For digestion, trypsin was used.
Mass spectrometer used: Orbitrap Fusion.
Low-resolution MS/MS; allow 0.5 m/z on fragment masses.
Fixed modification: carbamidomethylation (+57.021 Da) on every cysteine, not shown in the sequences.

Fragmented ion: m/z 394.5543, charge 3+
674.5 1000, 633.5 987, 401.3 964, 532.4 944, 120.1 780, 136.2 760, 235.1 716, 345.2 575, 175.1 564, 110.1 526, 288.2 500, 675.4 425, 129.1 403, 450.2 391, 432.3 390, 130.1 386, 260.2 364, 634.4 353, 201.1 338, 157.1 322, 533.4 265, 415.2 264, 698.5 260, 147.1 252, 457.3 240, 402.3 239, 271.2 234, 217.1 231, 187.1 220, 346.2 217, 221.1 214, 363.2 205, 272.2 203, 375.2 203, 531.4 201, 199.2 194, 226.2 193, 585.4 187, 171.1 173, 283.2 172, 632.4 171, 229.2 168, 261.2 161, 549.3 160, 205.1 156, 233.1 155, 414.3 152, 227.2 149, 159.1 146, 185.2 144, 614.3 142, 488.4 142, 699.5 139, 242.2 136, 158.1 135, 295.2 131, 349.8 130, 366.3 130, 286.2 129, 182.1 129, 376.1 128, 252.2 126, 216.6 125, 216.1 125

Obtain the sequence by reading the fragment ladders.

Precursor m/z 394.5543 at 3+ works out to 1180.641 Da neutral mass.

We read the y series from the C-terminus, starting from water plus a proton (19.018):
y1 175.1: +156.1 = R
y2 288.2: +113.1 = L/I
y3 401.3: +113.1 = L/I
y4 532.4: +131.1 = M
y5 633.5: +101.1 = T
Remainder from the last y ion to MH+: 548.1 = residues not identified by this step

The b ions, taken from the N-terminus, build up from a proton (1.007):
b2 235.1: +234.1 = a gap (could be A + Y, or F + S, or H + P, or M(+15.99) + S, in either order)
b3 363.2: +128.1 = K/Q
b4 450.2: +87.0 = S
b5 549.3: +99.1 = V

Reading, N- to C-terminus: {234.1}(K/Q)SVTMLLR (unresolved stretches are given as masses). Mass does not tell L from I, so L stands for either.

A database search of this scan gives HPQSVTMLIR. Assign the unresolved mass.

HP accounts for the 234.1 gap (calc. 234.112).
The peptide's calculated mass is 1180.639 Da.

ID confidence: secure
Peak labels: 175.1 (y(1) +R) | 288.2 (y(2) +I) | 401.3 (y(3) +L) | 201.1 (y(3)²⁺) | 532.4 (y(4) +M) | 633.5 (y(5) +T) | 235.1 (b(2) +HP) | 363.2 (b(3) +Q) | 182.1 (b(3)²⁺) | 450.2 (b(4) +S) | 549.3 (b(5) +V) | 157.1 (y(1)-H2O) | 271.2 (y(2)-NH3) | 217.1 (b(2)-H2O) | 345.2 (b(3)-H2O) | 432.3 (b(4)-H2O) | 632.4 (b(6)-H2O) | 110.1 (imm H) | 402.3 (y(3) iso1) | 533.4 (y(4) iso1) | 634.4 (y(5) iso1)